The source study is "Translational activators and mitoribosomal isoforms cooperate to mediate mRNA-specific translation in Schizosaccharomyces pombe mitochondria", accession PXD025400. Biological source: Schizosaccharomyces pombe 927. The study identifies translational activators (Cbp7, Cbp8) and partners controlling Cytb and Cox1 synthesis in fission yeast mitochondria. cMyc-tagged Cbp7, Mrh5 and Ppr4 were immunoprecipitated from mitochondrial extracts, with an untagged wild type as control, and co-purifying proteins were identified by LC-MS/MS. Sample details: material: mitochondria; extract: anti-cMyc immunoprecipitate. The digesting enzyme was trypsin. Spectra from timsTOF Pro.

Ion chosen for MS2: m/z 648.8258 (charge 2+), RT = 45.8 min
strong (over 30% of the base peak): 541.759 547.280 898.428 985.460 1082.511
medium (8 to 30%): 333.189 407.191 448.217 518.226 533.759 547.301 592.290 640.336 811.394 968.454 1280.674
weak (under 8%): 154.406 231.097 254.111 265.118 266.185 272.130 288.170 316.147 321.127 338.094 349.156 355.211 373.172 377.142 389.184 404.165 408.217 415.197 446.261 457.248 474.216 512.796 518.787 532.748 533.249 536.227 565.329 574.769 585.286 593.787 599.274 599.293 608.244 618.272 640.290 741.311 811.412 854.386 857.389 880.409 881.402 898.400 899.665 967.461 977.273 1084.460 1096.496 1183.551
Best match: LTPSSYTVDSAR
Est. probability: 0.99
Close rivals: none found
Modifications: none
Matched intensity: 65%
Backbone bonds with an ion: 8 of 11
Protein's organism: Schizosaccharomyces pombe
Measured neutral mass: 1295.637 Da
Interpreted peaks: int. YT = 265.12; y3 = 333.19; int. TPSS = 373.17; y4 = 448.22; y10-H2O(2+) = 532.75; y10-NH3(2+) = 533.25; y10(2+) = 541.76; y5 = 547.28; y11(2+) = 592.29; y7 = 811.39; y8-H2O = 880.41; y8-NH3 = 881.40; y8 = 898.43; y9-H2O = 967.46; y9 = 985.46; y10 = 1082.51; y11 = 1183.55